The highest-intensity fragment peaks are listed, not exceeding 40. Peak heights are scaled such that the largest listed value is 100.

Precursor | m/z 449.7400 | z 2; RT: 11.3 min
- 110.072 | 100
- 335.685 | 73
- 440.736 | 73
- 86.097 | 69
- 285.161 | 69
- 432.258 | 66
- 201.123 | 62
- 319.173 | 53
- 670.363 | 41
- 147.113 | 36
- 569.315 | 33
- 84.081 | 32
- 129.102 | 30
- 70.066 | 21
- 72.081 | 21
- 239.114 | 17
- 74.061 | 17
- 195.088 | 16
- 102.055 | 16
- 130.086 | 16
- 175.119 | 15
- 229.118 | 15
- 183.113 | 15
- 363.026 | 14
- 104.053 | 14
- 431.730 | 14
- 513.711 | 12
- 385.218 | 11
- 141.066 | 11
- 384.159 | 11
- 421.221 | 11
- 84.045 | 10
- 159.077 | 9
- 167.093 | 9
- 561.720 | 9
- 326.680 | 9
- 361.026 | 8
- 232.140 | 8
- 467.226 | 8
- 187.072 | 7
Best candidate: EVTHISGR
Probability correct: 0.99
Mods: none
Monoisotopic mass: 897.4668 Da
Precursor mass error: -1.5 ppm
Intensity explained: 73%
Bonds covered: 7 of 7
Residues the ladder does not order: none
Peak identities:
- 110.072 | 100 imm. H
- 335.685 | 73 y6++
- 440.736 | 73 precursor-H2O++
- 86.097 | 69 imm. L/I
- 285.161 | 69 y5++
- 432.258 | 66 y4+
- 201.123 | 62 a2+
- 319.173 | 53 y3+
- 670.363 | 41 y6+
- 147.113 | 36 ?
- 569.315 | 33 y5+
- 84.081 | 32 ?
- 129.102 | 30 ?
- 70.066 | 21 ?
- 72.081 | 21 imm. V
- 239.114 | 17 int. TH
- 74.061 | 17 imm. T
- 195.088 | 16 ?
- 102.055 | 16 a1+
- 130.086 | 16 ?
- 175.119 | 15 y1+
- 229.118 | 15 b2+
- 183.113 | 15 ?
- 363.026 | 14 ?
- 104.053 | 14 ?
- 431.730 | 14 ?
- 513.711 | 12 ?
- 385.218 | 11 y7++
- 141.066 | 11 ?
- 384.159 | 11 ?
- 421.221 | 11 ?
- 84.045 | 10 imm. E-H2O
- 159.077 | 9 ?
- 167.093 | 9 ?
- 561.720 | 9 ?
- 326.680 | 9 y6-H2O++
- 361.026 | 8 ?
- 232.140 | 8 y2+
- 467.226 | 8 b4+
- 187.072 | 7 ?

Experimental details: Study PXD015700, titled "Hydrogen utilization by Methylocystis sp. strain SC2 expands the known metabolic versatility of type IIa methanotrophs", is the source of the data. The sample derives from Methylocystis hydrogenophila. Cell pellets lysed by sonication in 2% sodium deoxycholate with TCEP at 95 °C, alkylated with iodoacetamide, digested with LysC and trypsin, SDC removed with TFA, C18 desalted; label-free LC-MS/MS on Q Exactive. The sample: strain: SC2; material: cells. The enzyme used for digestion was trypsin. Spectra from Q Exactive.